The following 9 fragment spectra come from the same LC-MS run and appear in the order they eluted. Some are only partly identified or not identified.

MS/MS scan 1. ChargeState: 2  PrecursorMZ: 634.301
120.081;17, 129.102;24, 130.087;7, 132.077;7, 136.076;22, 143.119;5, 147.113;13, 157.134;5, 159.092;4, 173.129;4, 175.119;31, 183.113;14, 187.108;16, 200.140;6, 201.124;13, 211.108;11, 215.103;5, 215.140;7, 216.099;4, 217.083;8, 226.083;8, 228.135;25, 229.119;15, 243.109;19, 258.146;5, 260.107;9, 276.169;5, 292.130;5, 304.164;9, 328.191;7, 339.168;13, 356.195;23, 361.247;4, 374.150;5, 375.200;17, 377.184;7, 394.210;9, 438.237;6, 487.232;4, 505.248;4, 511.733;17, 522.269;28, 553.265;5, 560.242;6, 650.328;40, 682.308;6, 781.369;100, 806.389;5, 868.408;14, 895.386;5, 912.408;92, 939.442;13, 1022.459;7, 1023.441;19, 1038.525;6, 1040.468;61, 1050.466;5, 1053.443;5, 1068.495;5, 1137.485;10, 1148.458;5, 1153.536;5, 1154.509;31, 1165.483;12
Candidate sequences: not identified
Precursor neutral mass: 1266.587 Da

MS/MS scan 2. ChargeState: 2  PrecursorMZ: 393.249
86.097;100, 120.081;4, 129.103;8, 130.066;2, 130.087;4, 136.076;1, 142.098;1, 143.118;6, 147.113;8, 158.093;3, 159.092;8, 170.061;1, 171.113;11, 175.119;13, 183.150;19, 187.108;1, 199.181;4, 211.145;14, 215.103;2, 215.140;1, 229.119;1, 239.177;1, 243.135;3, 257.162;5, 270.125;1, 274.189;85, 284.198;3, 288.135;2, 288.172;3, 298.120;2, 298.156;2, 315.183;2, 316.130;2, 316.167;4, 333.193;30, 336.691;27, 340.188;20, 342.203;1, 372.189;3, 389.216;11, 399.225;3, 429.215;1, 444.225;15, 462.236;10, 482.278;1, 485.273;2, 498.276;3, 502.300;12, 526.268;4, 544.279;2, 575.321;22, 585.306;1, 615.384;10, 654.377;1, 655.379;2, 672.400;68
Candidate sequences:
* IGLIN[Deamidated]VR [high, 95%]
Calculated monoisotopic mass: 784.4807 Da
Bond coverage: 6 of 6
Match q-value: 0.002
Precursor neutral mass: 784.483 Da
Assignments:
- y1, 175.12
- y2, 274.19
- y3, 389.22
- y4, 502.30
- y5, 615.38
- y6, 672.40
- b2, 171.11
- b3, 284.20
- y1-NH3, 158.09
- y2-NH3, 257.16
- y3-NH3, 372.19
- y4-NH3, 485.27
- y6-NH3, 655.38
- a2, 143.12
- int(N[Deamidated]V-CO), 187.11
- int(N[Deamidated]V), 215.10
- int(IN[Deamidated]), 229.12
- int(LIN[Deamidated]), 342.20
- int(GLIN[Deamidated]), 399.23
- imm L/I, 86.10

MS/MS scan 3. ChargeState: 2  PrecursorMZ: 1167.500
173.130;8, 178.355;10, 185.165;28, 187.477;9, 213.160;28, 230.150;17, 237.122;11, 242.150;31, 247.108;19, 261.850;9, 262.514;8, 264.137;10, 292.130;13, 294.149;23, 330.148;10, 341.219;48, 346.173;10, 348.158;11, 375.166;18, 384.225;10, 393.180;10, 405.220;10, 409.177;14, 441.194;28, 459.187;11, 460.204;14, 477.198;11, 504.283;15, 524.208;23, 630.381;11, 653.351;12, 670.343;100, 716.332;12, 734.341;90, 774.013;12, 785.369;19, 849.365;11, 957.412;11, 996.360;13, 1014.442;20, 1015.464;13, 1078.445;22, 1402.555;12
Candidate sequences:
* VLQYTTYEEEGGDDPLN[Deamidated]DM[Oxidation]K [high, 90%]
Calculated monoisotopic mass: 2332.9893 Da
Bond coverage: 9 of 19
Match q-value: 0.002
Precursor neutral mass: 2332.985 Da
Assignments:
- y2, 294.15
- y3, 409.18
- y4, 524.21
- y6, 734.34
- y7, 849.37
- y10, 1078.45
- b2, 213.16
- b3, 341.22
- b4, 504.28
- y2-CH4SO, 230.15
- y4-CH4SO, 460.20
- y6-CH4SO, 670.34
- y6-H2O, 716.33
- y7-CH4SO, 785.37
- y10-CH4SO, 1014.44
- a2, 185.17
- int(QYT-H2O), 375.17
- int(QYT), 393.18

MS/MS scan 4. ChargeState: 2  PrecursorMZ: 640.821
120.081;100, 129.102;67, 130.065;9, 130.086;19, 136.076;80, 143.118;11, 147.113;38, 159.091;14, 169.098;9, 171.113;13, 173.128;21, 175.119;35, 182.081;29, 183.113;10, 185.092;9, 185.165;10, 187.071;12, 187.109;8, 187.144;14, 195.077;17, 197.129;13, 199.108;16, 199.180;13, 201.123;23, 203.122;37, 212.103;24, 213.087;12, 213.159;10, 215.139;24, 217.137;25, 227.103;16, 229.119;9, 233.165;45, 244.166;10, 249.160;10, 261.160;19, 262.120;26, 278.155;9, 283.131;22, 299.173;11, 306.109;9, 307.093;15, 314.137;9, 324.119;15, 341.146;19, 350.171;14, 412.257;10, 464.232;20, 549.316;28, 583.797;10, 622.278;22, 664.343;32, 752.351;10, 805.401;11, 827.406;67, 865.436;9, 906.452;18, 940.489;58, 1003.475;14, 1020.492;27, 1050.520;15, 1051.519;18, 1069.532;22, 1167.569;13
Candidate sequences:
* NPELYN[Deamidated]NFLR [very high, 98%]
Calculated monoisotopic mass: 1279.6197 Da
Bond coverage: 7 of 9
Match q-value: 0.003
Precursor neutral mass: 1279.627 Da
Assignments:
- y1, 175.12
- y4, 549.32
- y5, 664.34
- y6, 827.41
- y7, 940.49
- y8, 1069.53
- y9++, 583.80
- b2, 212.10
- b3, 341.15
- y8-H2O, 1051.52
- b2-NH3, 195.08
- b3-NH3, 324.12
- imm F, 120.08
- imm Y, 136.08

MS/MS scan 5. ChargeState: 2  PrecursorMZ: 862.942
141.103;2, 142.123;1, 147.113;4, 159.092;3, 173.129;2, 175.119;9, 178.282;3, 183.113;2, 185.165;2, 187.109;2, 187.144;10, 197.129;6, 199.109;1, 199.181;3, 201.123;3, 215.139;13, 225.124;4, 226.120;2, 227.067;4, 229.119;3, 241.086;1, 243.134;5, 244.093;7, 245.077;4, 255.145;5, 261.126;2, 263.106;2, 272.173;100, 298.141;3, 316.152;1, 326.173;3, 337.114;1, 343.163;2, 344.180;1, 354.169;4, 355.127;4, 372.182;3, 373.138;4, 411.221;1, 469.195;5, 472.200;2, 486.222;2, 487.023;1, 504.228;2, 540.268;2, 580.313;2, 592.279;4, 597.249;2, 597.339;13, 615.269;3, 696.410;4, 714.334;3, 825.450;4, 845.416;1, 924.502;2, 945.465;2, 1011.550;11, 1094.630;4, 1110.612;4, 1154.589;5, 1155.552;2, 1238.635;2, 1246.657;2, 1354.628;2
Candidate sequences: unassigned
Precursor neutral mass: 1723.869 Da

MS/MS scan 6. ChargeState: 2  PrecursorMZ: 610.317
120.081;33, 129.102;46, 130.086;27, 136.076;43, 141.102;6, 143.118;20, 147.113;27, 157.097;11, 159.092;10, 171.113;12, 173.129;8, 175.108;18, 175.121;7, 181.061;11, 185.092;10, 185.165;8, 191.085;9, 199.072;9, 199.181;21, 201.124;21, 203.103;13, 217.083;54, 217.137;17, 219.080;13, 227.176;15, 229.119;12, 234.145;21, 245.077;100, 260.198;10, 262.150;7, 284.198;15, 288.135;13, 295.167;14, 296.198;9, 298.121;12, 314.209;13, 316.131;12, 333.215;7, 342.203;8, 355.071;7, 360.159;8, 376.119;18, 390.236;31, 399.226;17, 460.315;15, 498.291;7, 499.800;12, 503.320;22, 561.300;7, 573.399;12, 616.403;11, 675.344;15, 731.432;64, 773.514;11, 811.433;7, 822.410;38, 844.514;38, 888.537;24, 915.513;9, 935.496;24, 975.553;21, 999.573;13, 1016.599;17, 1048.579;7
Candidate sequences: not identified
Precursor neutral mass: 1218.619 Da

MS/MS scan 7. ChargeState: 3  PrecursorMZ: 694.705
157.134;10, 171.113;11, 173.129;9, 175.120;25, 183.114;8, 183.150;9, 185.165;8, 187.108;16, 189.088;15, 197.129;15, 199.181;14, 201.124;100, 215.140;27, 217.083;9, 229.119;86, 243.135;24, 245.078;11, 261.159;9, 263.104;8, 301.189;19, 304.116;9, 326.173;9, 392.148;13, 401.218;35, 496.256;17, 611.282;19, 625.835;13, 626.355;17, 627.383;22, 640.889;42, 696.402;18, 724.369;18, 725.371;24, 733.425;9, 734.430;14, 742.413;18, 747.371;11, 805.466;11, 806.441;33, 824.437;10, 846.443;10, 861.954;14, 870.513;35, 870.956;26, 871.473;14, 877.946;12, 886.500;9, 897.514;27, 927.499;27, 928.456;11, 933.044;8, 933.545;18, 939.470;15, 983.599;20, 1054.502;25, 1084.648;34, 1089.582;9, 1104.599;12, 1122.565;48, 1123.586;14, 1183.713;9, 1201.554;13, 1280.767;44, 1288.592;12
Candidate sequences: unidentified
Precursor neutral mass: 2081.093 Da

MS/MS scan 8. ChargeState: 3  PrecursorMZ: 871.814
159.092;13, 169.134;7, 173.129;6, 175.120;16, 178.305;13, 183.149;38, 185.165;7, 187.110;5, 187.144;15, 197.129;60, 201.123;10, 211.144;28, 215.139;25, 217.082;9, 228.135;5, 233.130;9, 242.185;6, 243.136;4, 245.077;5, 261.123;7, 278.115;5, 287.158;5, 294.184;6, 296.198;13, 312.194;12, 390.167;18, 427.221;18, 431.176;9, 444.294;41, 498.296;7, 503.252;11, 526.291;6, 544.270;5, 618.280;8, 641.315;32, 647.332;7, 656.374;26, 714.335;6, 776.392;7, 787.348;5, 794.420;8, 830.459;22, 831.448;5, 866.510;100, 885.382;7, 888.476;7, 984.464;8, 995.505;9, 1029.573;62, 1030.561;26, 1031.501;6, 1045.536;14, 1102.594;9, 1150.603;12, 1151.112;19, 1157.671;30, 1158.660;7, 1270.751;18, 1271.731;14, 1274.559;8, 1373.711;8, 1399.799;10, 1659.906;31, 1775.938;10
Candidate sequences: unknown
Precursor neutral mass: 2612.420 Da

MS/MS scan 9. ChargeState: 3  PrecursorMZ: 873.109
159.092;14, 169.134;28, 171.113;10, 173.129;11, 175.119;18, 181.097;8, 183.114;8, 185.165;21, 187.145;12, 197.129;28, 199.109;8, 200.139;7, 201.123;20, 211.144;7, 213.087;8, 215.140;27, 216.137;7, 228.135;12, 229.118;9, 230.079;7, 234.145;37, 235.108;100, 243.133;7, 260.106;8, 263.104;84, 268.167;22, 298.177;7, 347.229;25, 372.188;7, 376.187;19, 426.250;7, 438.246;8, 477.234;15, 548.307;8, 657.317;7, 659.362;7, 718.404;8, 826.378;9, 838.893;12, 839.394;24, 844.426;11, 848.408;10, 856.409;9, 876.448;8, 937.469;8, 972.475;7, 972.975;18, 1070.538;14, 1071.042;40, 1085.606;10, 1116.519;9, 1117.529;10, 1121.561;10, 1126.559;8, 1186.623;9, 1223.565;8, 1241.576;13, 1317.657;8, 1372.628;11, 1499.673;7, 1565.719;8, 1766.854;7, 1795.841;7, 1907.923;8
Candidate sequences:
* DFLTPVAWFEDRDVSSGFTVISK selected as M+1 [high, 90%]
Calculated monoisotopic mass: 2615.2908 Da
Bond coverage: 6 of 22
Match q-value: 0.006
Precursor neutral mass: 2616.305 Da (M+1 peak)
Assignments:
- y2, 234.15
- y3, 347.23
- y17++, 972.48
- y19++, 1070.54
- b2, 263.10
- b3, 376.19
- b4, 477.23
- y2-H2O, 216.14
- y4-NH3++, 215.14
- a2, 235.11
- int(PVA), 268.17
- int(TPV), 298.18
- imm W, 159.09
- y17++ iso1, 972.98
- y19++ iso1, 1071.04

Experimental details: Coral skeleton with tissue was lysed in 5% SDS by brushing and tip sonication, then reduced (DTT), alkylated (CAA) and trypsin-digested on micro S-traps; label-free bottom-up LC-MS/MS on an Orbitrap Fusion Lumos. Digestion of the proteins employed trypsin. Spectra from Orbitrap Fusion Lumos.